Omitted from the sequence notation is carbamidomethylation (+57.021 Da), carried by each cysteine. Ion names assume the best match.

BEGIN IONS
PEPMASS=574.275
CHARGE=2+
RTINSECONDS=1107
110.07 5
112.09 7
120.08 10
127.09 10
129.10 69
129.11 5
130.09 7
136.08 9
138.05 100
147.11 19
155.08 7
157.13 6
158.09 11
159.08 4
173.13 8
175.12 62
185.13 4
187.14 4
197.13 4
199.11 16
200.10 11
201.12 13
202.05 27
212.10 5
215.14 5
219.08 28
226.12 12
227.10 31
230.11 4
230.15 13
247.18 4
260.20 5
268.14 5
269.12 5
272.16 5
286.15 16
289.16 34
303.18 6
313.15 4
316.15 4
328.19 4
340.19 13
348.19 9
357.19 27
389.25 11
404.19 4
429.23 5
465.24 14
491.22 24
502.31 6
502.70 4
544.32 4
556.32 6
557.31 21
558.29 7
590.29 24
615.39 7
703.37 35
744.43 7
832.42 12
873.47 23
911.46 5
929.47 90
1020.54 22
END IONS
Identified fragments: 112.09 [imm. R-NH3], 129.11 [imm. R], 155.08 [b2-CH4SO], 158.09 [y1-NH3], 175.12 [y1], 219.08 [b2], 289.16 [y3], 404.19 [y4], 429.23 [int(ELVS)], 465.24 [y9^2+], 491.22 [y5], 590.29 [y6], 703.37 [y7], 832.42 [y8], 911.46 [y9-H2O], 929.47 [y9]
Possible identities:
* AM[Oxidation]PELVSDGGR - 0.99
Chemical formula: C46H78N14O18S | Intensity explained: 37% | Measured neutral mass: 1146.535 Da | Order taken from the database: A1-M2

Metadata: Protease: trypsin. Fragment spectra were generated by HCD and measured on Q Exactive.